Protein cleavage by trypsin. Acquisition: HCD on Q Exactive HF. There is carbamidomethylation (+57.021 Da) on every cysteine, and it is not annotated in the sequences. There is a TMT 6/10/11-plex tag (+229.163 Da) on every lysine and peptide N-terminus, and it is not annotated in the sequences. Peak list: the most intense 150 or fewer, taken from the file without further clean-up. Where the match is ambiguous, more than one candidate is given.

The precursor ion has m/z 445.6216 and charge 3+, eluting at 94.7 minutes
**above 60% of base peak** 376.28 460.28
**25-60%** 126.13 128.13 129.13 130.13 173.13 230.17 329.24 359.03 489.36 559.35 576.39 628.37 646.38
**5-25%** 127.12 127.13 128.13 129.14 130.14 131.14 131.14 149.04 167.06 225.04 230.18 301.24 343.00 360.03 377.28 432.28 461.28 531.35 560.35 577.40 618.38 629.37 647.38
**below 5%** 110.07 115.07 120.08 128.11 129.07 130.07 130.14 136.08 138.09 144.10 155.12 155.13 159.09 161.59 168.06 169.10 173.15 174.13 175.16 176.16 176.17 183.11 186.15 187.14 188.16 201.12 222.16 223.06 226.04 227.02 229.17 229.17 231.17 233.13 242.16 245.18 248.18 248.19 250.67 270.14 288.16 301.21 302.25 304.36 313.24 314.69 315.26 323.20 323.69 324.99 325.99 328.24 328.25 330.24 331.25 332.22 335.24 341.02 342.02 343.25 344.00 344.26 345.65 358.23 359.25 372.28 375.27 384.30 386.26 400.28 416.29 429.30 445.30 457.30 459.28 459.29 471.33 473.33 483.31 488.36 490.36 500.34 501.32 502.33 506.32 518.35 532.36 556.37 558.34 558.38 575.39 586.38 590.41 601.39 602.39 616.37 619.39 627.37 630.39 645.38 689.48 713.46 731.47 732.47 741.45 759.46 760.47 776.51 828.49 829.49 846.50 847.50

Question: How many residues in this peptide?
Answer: Residues: 8.

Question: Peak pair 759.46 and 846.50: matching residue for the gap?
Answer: For a gap of 87.04, the match is serine (S), with residue mass 87.03.

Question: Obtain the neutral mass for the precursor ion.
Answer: A neutral mass of 1333.843 Da follows from (m/z − 1.00728) × 3.

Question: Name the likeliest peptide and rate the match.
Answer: VMVSISLK
Match confidence: near certain

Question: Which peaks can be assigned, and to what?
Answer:
126.13	tag reporter
127.12	tag reporter
127.13	tag reporter
128.13	tag reporter
128.13	tag reporter
129.13	tag reporter
129.14	tag reporter
130.13	tag reporter
130.14	tag reporter
130.14	tag reporter
131.14	tag reporter
131.14	tag reporter
173.13	internal SI-CO
174.13	internal SI-CO isotope
183.11	internal SI-H2O
201.12	internal SI
230.17	whole tag
231.17	whole tag isotope
245.18	y(2)++
270.14	internal SIS-H2O
288.16	internal SIS
301.24	a(1)
302.25	a(1) isotope
329.24	b(1)
330.24	b(1) isotope
359.25	y(1)-NH3
376.28	y(1)
377.28	y(1) isotope
432.28	a(2)
460.28	b(2)
461.28	b(2) isotope
489.36	y(2)
490.36	y(2) isotope
531.35	a(3)
532.36	a(3) isotope
558.38	y(3)-H2O
559.35	b(3)
560.35	b(3) isotope
576.39	y(3)
577.40	y(3) isotope
618.38	a(4)
619.39	a(4) isotope
628.37	b(4)-H2O
629.37	b(4)-H2O isotope
646.38	b(4)
647.38	b(4) isotope
689.48	y(4)
731.47	a(5)
732.47	a(5) isotope
741.45	b(5)-H2O
759.46	b(5)
760.47	b(5) isotope
776.51	y(5)
828.49	b(6)-H2O
829.49	b(6)-H2O isotope
846.50	b(6)
847.50	b(6) isotope

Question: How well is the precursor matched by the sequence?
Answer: Theory gives m/z 445.6209; the error is then +1.6 ppm.

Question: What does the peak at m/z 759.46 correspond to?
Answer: You are looking at b(5) at m/z 759.46, which corresponds to the first 5 residues (VMVSI), charge 1+.